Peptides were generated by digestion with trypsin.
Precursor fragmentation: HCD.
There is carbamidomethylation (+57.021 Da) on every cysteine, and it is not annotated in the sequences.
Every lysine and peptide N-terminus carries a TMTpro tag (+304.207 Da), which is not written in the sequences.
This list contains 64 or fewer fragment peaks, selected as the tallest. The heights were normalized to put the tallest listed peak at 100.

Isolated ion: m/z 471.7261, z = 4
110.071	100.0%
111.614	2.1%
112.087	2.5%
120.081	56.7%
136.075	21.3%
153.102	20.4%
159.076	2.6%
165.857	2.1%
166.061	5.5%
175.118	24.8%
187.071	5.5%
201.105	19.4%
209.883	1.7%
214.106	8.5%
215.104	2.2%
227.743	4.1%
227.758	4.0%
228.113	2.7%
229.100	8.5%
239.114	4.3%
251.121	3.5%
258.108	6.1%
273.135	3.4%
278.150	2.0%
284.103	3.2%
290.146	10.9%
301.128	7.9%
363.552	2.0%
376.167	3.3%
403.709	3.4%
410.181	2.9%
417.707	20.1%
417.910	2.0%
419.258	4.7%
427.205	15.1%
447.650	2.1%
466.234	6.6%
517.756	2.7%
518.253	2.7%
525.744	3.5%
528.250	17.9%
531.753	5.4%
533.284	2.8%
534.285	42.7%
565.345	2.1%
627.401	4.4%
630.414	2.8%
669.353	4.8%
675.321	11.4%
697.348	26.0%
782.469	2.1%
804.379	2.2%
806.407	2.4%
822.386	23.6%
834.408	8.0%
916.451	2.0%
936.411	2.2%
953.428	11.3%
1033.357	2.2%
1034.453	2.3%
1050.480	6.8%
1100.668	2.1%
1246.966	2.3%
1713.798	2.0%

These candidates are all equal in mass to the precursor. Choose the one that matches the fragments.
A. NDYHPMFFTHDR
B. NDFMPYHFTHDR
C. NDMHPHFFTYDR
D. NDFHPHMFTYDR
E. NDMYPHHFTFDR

Option A, NDYHPMFFTHDR.

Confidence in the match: 99%
Ion assignments: 110.071 [imm. H]; 112.087 [imm. R-NH3]; 120.081 [imm. F]; 136.075 [imm. Y]; 175.118 [y1]; 201.105 [PM-CO internal]; 214.106 [y3²⁺]; 229.100 [PM internal]; 239.114 [TH internal]; 273.135 [YH-CO internal]; 290.146 [y2]; 301.128 [YH internal]; 376.167 [PMF internal]; 410.181 [y3-NH3]; 417.707 [b4²⁺]; 419.258 [b1]; 427.205 [y3]; 466.234 [b5²⁺]; 525.744 [y8²⁺]; 528.250 [y4]; 531.753 [b6²⁺]; 534.285 [b2]; 669.353 [a3]; 675.321 [y5]; 697.348 [b3]; 804.379 [y6-H2O]; 806.407 [a4]; 822.386 [y6]; 834.408 [b4]; 936.411 [y7-NH3]; 953.428 [y7]; 1050.480 [y8]